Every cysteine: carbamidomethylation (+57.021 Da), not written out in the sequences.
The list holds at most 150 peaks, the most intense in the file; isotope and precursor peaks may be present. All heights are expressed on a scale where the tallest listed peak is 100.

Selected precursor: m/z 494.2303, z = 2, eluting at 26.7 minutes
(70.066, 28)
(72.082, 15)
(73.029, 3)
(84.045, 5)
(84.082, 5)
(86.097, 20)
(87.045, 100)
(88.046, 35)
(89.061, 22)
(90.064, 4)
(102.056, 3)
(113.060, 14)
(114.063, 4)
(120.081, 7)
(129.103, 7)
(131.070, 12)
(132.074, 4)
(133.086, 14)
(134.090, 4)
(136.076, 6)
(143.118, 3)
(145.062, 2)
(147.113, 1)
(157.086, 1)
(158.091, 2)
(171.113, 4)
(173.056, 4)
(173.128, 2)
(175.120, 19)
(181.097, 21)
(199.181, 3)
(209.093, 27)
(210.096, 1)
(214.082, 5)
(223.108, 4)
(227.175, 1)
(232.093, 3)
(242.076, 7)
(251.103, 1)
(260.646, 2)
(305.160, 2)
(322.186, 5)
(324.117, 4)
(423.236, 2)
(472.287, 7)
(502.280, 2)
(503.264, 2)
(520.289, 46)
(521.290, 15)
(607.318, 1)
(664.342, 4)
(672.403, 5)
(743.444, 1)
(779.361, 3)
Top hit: (pyro)-QPDGSPTFR (confidence 0.99)
PTMs: cyclisation to pyroglutamate on the N-terminus | Molecular formula: C43H62N12O15 | Monoisotopic mass: 986.4458 Da | Mass error: +0.3 ppm | Share of listed intensity explained: 38% | Cleavages seen: 7 of 8 | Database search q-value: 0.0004 | Source protein: Uncharacterized protein (LMXM_31_0270, E9B2E8) | Location: 566-574 | Taxon: Leishmania mexicana | Precursor neutral mass: 986.446 Da | Order not shown by the fragments: Q1-P2
Fragment annotation:
mz,ion
70.07,imm(P)
84.05,a1
120.08,imm(F)
158.09,y1-NH3
175.12,y1
181.10,a2
209.09,b2
210.10,b2+i
260.65,y4^2
305.16,y2-NH3
322.19,y2
324.12,b3
423.24,y3
502.28,y4-H2O
503.26,y4-NH3
520.29,y4
521.29,y4+i
607.32,y5
664.34,y6
779.36,y7

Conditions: Source organism: Leishmania mexicana MHOM/GT/2001/U1103. Experimental condition: run type: fraction series; time: promastigote stage; material: deflagellated cell bodies; extract: detergent-soluble (1% octylglucoside supernatant); fraction: gel slice 3. The proteins underwent trypsin digestion. These spectra were measured on Q Exactive.